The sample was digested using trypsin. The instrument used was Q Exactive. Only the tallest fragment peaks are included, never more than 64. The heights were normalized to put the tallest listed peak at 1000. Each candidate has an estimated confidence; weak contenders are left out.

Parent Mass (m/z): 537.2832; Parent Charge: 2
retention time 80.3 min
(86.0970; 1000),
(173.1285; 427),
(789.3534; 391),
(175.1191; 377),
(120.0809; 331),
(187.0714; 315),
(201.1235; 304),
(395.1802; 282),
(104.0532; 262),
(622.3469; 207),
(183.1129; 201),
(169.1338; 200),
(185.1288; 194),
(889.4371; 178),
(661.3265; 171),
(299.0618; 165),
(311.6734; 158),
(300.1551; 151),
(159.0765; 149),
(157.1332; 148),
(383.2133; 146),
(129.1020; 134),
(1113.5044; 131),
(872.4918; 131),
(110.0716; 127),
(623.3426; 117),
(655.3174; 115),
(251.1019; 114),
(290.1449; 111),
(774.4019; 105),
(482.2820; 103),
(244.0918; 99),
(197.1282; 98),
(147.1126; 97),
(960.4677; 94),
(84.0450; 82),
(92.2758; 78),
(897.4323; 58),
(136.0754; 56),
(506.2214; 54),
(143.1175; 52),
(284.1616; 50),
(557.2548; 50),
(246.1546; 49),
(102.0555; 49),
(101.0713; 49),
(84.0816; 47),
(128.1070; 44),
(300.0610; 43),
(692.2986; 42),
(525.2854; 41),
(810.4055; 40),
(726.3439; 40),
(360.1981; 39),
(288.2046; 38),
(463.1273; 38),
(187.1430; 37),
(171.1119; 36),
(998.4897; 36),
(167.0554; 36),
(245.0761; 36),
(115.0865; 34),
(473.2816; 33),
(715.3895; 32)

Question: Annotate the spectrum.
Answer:
- 175.1191: y1
- 290.1449: y2
- 661.3265: y6
- 774.4019: y7
- 889.4371: y8
- 960.4677: y9
- 185.1288: b2
- 300.1551: b3
- 157.1332: a2
- 86.0970: immonium L/I

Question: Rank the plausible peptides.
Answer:
- IADISNLGDR (secure, 99%)
Another precursor seems to contribute: VTTPVDTSGMPNVHR, charge 3, m/z 537.60; its peaks: b2 201.1235, y4 525.2854, y7 810.4055, y8 897.4323, y9 998.4897, y10 1113.5044